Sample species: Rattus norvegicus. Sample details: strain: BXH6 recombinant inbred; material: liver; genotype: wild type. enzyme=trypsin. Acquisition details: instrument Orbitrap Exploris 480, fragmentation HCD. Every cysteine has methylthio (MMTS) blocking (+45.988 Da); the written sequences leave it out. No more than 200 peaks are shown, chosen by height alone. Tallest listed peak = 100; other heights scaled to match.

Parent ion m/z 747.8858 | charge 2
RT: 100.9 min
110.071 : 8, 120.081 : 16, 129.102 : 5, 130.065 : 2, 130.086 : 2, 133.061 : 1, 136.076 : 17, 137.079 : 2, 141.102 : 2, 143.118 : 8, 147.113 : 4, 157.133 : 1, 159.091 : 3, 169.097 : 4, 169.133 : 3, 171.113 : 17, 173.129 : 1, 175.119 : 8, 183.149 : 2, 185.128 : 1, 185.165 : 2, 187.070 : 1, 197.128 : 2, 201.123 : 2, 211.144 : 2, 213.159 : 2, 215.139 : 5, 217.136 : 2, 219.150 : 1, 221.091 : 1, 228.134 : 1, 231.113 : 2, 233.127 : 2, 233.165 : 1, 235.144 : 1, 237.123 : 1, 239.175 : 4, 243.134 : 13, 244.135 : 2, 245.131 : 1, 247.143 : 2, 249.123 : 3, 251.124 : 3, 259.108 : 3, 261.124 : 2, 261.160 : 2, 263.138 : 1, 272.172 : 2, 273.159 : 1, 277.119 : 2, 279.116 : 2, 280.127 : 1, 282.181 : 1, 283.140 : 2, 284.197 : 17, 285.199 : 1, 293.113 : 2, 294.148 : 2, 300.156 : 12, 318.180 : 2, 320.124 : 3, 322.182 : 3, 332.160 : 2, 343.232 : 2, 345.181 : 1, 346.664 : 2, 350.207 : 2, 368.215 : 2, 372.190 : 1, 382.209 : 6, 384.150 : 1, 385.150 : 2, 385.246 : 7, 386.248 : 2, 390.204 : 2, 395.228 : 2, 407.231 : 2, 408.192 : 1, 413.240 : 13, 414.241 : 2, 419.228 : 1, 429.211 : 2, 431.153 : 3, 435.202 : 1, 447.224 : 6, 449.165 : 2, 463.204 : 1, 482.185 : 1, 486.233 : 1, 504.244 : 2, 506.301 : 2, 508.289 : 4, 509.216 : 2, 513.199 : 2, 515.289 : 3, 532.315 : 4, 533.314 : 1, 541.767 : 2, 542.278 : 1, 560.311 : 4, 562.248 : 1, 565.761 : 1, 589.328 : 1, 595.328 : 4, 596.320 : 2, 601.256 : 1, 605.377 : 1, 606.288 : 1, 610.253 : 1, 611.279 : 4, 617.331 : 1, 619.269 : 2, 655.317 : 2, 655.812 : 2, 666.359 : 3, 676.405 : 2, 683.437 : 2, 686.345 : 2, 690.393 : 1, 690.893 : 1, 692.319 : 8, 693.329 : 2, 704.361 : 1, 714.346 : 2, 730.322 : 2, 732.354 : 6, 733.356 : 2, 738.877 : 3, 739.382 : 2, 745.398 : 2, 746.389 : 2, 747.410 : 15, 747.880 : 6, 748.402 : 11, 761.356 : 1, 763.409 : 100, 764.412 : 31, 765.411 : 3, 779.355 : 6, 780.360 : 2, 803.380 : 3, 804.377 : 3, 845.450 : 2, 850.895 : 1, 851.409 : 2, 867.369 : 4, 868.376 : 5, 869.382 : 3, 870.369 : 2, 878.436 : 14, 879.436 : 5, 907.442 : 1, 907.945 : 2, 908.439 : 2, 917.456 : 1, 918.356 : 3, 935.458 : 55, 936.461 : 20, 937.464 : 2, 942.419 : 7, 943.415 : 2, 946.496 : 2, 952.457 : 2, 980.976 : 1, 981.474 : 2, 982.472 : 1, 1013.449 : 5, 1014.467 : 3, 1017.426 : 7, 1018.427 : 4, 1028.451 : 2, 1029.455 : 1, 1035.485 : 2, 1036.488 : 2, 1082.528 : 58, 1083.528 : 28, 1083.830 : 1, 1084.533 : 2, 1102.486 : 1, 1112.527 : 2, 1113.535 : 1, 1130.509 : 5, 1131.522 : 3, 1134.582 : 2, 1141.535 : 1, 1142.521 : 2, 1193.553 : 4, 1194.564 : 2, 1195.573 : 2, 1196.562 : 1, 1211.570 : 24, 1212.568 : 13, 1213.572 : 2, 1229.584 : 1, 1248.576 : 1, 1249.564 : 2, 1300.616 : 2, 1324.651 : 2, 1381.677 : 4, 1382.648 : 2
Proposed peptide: LGLEFGDPASSVFR, 99%
Modified residues: none
Monoisotopic mass: 1493.7514 Da
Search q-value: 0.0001
Protein match: 2',5'-phosphodiesterase 12 (Pde12, Q6AXQ5)
Neutral mass: 1493.757 Da
Residues whose order the peaks leave open: A9-S10, S11-F13
Fragment annotation: Imm-F = 120.08 | int PA-CO = 141.10 | a2 = 143.12 | int PA = 169.10 | b2 = 171.11 | y1 = 175.12 | int LE-CO = 215.14 | int VF-CO = 219.15 | int LE = 243.13 | int LE iso1 = 244.14 | int VF = 247.14 | int EF-CO = 249.12 | int EF-H2O = 259.11 | int EF = 277.12 | b3 = 284.20 | b3 iso1 = 285.20 | int GLE = 300.16 | int FGD = 320.12 | int LEF-H2O = 372.19 | y7++ = 382.21 | a4 = 385.25 | a4 iso1 = 386.25 | int LEF = 390.20 | b4-H2O = 395.23 | b4 = 413.24 | b4 iso1 = 414.24 | int GLEF = 447.22 | int EFGD = 449.17 | y4 = 508.29 | a5 = 532.32 | a5 iso1 = 533.31 | y10++ = 541.77 | b5 = 560.31 | y11++ = 606.29 | b6 = 617.33 | y6 = 666.36 | a7 = 704.36 | b7-H2O = 714.35 | b7 = 732.35 | b7 iso1 = 733.36 | precursor-H2O++ = 738.88 | precursor-H2O++ iso1 = 739.38 | y7-H2O = 745.40 | precursor++ = 747.88 | y7 = 763.41 | y7 iso1 = 764.41 | y7 iso2 = 765.41 | y8 = 878.44 | y8 iso1 = 879.44 | y9-H2O = 917.46 | y9 = 935.46 | y9 iso1 = 936.46 | y9 iso2 = 937.46 | y10 = 1082.53 | y10 iso1 = 1083.53 | y10 iso2 = 1084.53 | y11-H2O = 1193.55 | y11-H2O iso1 = 1194.56 | y11-H2O iso2 = 1195.57 | y11 = 1211.57 | y11 iso1 = 1212.57 | y11 iso2 = 1213.57 | y12 = 1324.65 | y13 = 1381.68